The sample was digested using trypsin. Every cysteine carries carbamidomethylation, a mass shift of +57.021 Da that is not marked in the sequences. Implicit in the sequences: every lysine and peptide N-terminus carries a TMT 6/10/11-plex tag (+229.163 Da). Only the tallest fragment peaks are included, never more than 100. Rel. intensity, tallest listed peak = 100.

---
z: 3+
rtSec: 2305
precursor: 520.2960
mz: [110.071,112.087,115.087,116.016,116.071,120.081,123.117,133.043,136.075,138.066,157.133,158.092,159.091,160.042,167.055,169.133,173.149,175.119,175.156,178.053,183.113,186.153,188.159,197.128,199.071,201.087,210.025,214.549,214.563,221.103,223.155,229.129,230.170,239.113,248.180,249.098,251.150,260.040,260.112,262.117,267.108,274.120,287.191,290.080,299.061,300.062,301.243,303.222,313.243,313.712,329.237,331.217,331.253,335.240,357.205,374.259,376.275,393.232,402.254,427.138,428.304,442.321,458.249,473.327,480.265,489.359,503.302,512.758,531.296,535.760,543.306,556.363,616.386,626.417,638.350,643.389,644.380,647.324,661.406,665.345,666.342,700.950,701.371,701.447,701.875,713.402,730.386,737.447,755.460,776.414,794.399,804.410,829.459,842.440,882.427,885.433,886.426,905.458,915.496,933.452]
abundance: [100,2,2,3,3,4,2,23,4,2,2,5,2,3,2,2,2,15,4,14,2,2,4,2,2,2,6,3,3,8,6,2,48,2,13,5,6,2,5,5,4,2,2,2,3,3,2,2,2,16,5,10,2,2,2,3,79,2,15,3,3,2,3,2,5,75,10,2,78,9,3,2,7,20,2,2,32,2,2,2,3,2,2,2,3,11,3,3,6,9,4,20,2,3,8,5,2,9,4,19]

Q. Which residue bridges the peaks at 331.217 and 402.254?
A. The peaks are 71.037 apart, matching alanine (A) with residue mass 71.037.

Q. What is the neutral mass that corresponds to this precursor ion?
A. 1557.866 Da. Working: subtract the proton mass 1.00728 from the m/z, then multiply by 3.

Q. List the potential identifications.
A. TAEICEHLK (almost certain, 99%)

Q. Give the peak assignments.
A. {"376.275": "y1 +K", "489.359": "y2 +L", "626.417": "y3 +H", "313.712": "y3^2", "755.460": "y4 +E", "915.496": "y5 +C", "458.249": "y5^2", "331.217": "b1 +T", "402.254": "b2 +A", "531.296": "b3 +E", "644.380": "b4 +I", "804.410": "b5 +C", "933.452": "b6 +E", "535.760": "b7^2 +H", "737.447": "y4-18", "303.222": "a1", "374.259": "a2", "503.302": "a3", "616.386": "a4", "776.414": "a5", "905.458": "a6", "201.087": "internal-AE", "223.155": "internal-HL-28", "239.113": "internal-EH-28", "249.098": "internal-EH-18", "251.150": "internal-HL", "267.108": "internal-EH", "274.120": "internal-IC", "290.080": "internal-CE", "427.138": "internal-CEH", "110.071": "immonium H", "133.043": "immonium C(cam)", "230.170": "intact tag"}